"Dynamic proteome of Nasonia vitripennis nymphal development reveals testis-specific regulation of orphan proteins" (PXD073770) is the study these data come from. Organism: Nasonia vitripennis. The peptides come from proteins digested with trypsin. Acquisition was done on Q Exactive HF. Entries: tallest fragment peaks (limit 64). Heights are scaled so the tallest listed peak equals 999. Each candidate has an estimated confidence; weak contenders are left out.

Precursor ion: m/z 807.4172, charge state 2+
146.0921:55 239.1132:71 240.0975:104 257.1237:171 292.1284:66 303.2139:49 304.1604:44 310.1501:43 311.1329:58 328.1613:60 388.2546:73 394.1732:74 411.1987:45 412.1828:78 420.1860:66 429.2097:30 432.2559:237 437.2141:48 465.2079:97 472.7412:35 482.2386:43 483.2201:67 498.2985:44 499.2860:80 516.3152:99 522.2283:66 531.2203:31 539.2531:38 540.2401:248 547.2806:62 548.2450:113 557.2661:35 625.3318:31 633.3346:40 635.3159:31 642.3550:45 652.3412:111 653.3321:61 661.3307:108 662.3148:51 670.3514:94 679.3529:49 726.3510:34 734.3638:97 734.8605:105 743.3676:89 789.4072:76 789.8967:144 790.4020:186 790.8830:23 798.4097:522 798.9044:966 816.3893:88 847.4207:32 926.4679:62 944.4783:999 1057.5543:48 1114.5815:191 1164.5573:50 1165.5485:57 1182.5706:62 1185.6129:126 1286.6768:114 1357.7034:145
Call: QQATAGIPGKDDERK (0.99)
Chemical formula: C66H112N22O25; Precursor mass error: +1.8 ppm; Matched intensity: 78%; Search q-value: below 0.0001; From protein: RRM domain-containing protein (100119193, A0A7M7H8J1); Residues: 142-156; Organism: Nasonia vitripennis; Order not fixed by the main ion series: none
Peak annotations:
239.1132	b2-H2O
240.0975	b2-NH3
257.1237	b2
303.2139	y2
310.1501	b3-H2O
311.1329	b3-NH3
328.1613	b3
411.1987	b4-H2O
412.1828	b4-NH3
429.2097	b4
432.2559	y3
472.7412	y8²⁺
482.2386	b5-H2O
483.2201	b5-NH3
539.2531	b6-H2O
540.2401	b6-NH3
547.2806	y4
557.2661	b6
635.3159	y12-NH3²⁺
642.3550	a7
652.3412	b7-H2O
653.3321	b7-NH3
662.3148	y5
670.3514	b7
679.3529	y13²⁺
734.3638	b14²⁺
734.8605	y14-NH3²⁺
790.4020	y6
798.4097	prec-H2O²⁺
798.9044	prec-NH3²⁺
847.4207	y7
926.4679	y8-H2O
944.4783	y8
1057.5543	y9
1114.5815	y10
1164.5573	b12-H2O
1165.5485	b12-NH3
1182.5706	b12
1185.6129	y11
1286.6768	y12
1357.7034	y13